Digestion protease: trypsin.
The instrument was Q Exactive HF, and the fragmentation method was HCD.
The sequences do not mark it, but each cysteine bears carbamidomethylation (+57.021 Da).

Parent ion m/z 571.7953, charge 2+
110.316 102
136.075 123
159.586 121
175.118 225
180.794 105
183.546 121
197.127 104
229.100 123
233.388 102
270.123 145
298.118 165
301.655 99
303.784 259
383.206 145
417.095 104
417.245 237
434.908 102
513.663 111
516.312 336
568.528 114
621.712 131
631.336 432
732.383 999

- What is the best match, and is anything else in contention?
  (pyro)-QWITDVLER
Certainty: 0.99

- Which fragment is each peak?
  175.118 y1 | 417.245 y3 | 516.312 y4 | 631.336 y5 | 732.383 y6 | 298.118 b2 | 270.123 a2 | 383.206 a3

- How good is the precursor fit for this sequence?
  The theoretical m/z is 571.7957, which gives an error of -0.6 ppm.